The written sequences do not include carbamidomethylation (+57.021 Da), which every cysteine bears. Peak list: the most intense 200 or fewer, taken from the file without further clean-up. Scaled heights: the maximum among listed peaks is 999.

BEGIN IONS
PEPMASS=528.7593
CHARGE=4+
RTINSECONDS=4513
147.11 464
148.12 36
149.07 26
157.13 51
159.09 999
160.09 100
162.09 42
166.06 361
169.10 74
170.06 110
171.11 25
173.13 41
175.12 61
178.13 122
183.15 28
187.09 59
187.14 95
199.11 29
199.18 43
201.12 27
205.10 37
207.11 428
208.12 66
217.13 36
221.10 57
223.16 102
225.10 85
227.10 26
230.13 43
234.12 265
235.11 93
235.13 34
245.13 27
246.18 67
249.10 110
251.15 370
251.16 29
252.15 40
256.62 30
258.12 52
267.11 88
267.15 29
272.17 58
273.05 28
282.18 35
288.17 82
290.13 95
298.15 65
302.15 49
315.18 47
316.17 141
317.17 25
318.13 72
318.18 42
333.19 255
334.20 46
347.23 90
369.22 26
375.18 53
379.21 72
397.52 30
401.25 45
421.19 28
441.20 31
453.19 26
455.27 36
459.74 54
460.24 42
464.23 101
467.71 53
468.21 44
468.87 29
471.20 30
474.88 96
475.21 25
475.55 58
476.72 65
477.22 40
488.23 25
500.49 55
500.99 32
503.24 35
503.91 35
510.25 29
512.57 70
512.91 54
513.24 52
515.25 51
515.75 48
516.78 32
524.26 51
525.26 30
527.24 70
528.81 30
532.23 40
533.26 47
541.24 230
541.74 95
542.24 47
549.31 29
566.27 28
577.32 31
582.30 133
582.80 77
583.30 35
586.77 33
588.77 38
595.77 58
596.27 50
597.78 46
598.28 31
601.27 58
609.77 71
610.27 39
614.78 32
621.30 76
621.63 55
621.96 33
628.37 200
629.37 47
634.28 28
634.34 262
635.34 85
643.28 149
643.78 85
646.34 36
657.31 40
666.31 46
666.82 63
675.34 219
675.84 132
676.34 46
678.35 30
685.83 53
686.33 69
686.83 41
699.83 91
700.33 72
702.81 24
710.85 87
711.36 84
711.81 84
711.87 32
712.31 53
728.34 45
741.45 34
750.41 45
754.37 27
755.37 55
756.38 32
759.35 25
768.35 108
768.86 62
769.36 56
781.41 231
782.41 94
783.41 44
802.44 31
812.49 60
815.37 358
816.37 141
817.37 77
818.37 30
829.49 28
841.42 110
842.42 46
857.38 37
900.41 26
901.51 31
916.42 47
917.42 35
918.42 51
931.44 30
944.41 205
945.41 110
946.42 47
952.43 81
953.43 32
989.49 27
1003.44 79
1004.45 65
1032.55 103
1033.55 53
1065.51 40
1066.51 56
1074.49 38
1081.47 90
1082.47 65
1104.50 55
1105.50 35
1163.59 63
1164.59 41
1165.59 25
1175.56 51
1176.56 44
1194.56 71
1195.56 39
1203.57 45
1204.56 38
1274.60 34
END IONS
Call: IHSMRPEVDEHFGLMWK
Conf.: 99%
Formula: C95H142N26O25S2
Monoisotopic mass: 2111.0081 Da
Precursor error: +0.0 ppm
Protein match: Lysosome membrane protein 2 (scarb2a, A0A8C4DEG6)
Residues: 192-208
Protein's organism: Dicentrarchus labrax
Observed mass: 2111.008 Da
Order not fixed by the main ion series: S3-D9
Fragment matches: 147.11 [y1], 333.19 [y2], 464.23 [y3], 577.32 [y4], 634.34 [y5], 781.41 [y6], 459.74 [y7++], 524.26 [y8++], 931.44 [y15++], 621.30 [y15+++], 500.49 [y16++++], 251.15 [b2], 1065.51 [b9], 533.26 [b9++], 1194.56 [b10], 597.78 [b10++], 666.31 [b11++], 768.35 [b13++], 512.57 [b13+++], 315.18 [y2-H2O], 316.17 [y2-NH3], 515.25 [y8-H2O++], 588.77 [b10-H2O++], 657.31 [b11-H2O++], 759.35 [b13-H2O++], 223.16 [a2], 302.15 [GLM internal], 318.18 [FGL internal], 375.18 [SMR internal], 441.20 [PEVD internal], 471.20 [EHFG internal], 488.23 [GLMW internal], 159.09 [imm(W)], 148.12 [y1 isotope], 160.09 [imm(W) isotope], 252.15 [b2 isotope], 317.17 [y2-NH3 isotope], 334.20 [y2 isotope], 460.24 [y7++ isotope], 512.91 [b13+++ isotope], 513.24 [b13+++ 2nd isotope], 515.75 [y8-H2O++ isotope], 598.28 [b10++ isotope], 621.63 [y15+++ isotope], 621.96 [y15+++ 2nd isotope], 635.34 [y5 isotope], 768.86 [b13++ isotope], 769.36 [b13++ 2nd isotope], 782.41 [y6 isotope], 783.41 [y6 2nd isotope], 1195.56 [b10 isotope]

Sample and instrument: Species sampled: Dicentrarchus labrax. The sample: material: liver; time: 85 days of feeding. The proteins had been digested by trypsin. Measured on Q Exactive.